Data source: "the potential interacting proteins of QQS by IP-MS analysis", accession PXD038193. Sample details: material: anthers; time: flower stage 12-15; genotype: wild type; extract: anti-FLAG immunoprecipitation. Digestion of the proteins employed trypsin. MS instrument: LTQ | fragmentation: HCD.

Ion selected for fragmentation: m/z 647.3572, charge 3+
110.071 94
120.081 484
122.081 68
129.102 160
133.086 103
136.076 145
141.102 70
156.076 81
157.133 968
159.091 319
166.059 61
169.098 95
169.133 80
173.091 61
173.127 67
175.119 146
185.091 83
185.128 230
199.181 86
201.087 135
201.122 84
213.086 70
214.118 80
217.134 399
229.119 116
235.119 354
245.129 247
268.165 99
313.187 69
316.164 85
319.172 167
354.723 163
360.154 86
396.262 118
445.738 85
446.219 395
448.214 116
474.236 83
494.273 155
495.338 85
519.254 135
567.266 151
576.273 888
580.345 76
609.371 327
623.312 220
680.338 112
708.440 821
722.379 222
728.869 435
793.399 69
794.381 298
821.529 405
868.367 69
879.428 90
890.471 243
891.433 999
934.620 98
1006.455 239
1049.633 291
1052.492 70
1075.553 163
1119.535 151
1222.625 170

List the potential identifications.
1) KPAVVNVIIDPFAGAESGR (prob. 99%)

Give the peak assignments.
- imm(F), 120.08
- PA-28 internal, 141.10
- PA internal, 169.10
- AE-28 internal, 173.09
- y1, 175.12
- DP-28 internal, 185.09
- AE internal, 201.09
- ID-28 internal, 201.12
- DP internal, 213.09
- VN internal, 214.12
- PF-28 internal, 217.13
- ID internal, 229.12
- PF internal, 245.13
- PAV internal, 268.17
- VVN internal, 313.19
- PFA internal, 316.16
- y3, 319.17
- b7^2, 354.72
- DPF internal, 360.15
- b4, 396.26
- y9^2, 446.22
- y4, 448.21
- y5, 519.25
- y6, 576.27
- PAVVNV internal, 580.35
- b6, 609.37
- b7, 708.44
- y8, 794.38
- b8, 821.53
- y9, 891.43
- y10, 1006.46
- b10, 1049.63
- y11, 1119.54